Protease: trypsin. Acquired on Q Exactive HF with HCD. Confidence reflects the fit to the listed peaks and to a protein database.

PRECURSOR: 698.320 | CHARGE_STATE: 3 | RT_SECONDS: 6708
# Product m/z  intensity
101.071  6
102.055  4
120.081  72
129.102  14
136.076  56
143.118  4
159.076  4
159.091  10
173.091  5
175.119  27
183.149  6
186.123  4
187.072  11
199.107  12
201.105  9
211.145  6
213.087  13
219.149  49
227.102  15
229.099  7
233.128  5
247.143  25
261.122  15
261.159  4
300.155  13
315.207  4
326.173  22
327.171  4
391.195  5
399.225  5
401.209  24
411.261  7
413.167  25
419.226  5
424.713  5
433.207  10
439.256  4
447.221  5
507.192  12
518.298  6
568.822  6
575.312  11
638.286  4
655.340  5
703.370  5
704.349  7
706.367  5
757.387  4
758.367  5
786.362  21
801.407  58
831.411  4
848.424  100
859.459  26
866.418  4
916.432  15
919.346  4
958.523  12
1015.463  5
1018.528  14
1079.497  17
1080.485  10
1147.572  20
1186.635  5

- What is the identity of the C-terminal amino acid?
  Arginine (R)

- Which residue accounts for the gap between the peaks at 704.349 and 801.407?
  The gap amounts to 97.058; the matching residue is proline (P) at residue mass 97.053.

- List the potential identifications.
  PYLPEGEPMYDPEALTDR - confident

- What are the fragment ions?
  102.06	imm. E
136.08	imm. Y
175.12	y(1)
233.13	a(2)
261.12	b(2)
391.20	y(3)
401.21	y(7)++
413.17	int. PEGE
507.19	int. PMYD
575.31	y(5)
704.35	y(6)
758.37	a(7)
786.36	b(7)
801.41	y(7)
916.43	y(8)
1079.50	y(9)

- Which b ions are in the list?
  b2 and b7.

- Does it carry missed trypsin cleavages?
  Zero.

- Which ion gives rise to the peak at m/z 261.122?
  m/z 261.122: b(2), the first 2 residues (PY), charge 1+.